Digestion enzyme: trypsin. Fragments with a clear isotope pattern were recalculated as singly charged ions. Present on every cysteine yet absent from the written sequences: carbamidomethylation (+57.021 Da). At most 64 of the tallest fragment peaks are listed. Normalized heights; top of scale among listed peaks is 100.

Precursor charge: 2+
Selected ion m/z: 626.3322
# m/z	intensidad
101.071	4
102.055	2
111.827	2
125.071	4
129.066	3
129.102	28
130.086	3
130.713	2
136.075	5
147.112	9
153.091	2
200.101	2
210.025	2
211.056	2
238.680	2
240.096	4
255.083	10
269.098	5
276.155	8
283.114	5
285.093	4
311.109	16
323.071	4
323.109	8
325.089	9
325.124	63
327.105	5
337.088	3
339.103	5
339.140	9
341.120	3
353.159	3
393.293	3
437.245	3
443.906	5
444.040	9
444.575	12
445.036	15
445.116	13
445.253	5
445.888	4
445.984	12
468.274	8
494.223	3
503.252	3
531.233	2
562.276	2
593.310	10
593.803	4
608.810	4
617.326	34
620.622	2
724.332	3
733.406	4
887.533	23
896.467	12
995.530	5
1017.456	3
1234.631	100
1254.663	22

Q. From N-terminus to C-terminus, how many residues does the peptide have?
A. It contains 10 residues.

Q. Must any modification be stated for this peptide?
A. No, none to report.

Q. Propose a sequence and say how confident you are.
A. QQVYKTVEEK
Reliability: confident

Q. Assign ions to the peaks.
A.
- a1, 101.071
- E immonium, 102.055
- y1-H2O, 129.102
- y1-NH3, 130.086
- Y immonium, 136.075
- y1, 147.112
- b2-NH3, 240.096
- y2, 276.155
- p-H2O++, 617.326
- y6, 733.406
- y7, 896.467
- y8, 995.530

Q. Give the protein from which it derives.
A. Trifunctional enzyme subunit alpha, mitochondrial (Hadha, Q8BMS1, Mus musculus), residues 280 to 289.

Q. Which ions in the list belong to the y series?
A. y1, y2, y6, y7 and y8.

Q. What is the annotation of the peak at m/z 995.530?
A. m/z 995.530 is y8: the last 8 residues (VYKTVEEK), charge 1+.